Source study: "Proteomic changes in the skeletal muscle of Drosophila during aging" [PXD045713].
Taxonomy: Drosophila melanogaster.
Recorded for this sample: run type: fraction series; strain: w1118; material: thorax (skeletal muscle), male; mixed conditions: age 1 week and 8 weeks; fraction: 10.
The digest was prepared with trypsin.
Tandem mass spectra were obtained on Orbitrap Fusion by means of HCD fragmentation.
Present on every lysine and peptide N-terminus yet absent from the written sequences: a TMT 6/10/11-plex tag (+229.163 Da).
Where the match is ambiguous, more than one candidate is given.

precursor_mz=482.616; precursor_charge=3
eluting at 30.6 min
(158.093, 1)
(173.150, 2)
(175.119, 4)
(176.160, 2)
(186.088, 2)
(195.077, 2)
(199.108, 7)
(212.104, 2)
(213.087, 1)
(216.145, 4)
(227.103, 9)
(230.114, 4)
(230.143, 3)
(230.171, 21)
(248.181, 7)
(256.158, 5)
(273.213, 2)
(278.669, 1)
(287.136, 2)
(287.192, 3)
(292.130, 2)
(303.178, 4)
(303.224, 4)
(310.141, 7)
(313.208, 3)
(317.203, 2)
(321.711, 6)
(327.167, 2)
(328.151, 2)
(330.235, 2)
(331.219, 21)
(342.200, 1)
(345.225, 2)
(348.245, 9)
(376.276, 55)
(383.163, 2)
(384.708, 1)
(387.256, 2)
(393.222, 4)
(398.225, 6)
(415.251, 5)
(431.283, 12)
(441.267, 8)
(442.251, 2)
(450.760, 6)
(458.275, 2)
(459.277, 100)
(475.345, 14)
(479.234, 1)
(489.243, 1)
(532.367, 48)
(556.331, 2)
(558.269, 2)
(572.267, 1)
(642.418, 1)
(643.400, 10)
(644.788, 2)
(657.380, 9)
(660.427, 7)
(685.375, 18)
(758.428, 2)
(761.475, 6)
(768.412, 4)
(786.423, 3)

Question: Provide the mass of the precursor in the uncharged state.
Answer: Neutral mass: 1444.826 Da; formula: (m/z − 1.00728) × 3.

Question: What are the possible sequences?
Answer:
#1 TQPETQGVK [very high, 99%]

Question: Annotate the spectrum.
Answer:
mz,ion
376.276,y1+
475.345,y2+
532.367,y3+
660.427,y4+
761.475,y5+
331.219,b1+
459.277,b2+
556.331,b3+
685.375,b4+
786.423,b5+
642.418,y4-H2O+
643.400,y4-NH3+
441.267,b2-H2O+
442.251,b2-NH3+
768.412,b5-H2O+
303.224,a1+
431.283,a2+
657.380,a4+
758.428,a5+
158.093,QG-CO internal
186.088,QG internal
199.108,PE-CO internal
212.104,TQ-H2O internal
227.103,PE internal
230.114,TQ internal
287.136,TQG internal
310.141,PET-H2O internal
328.151,PET internal
230.171,whole tag

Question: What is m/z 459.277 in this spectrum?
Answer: The identity of the m/z 459.277 peak is b2+: the first 2 residues (TQ), charge 1+.

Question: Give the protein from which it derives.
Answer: Zormin, isoform J (zormin, M9PBJ1), residues 503 to 511 (shared; other genes: 1).

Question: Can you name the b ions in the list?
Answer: b1, b2, b3, b4 and b5.

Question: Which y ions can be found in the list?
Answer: y1, y2, y3, y4 and y5.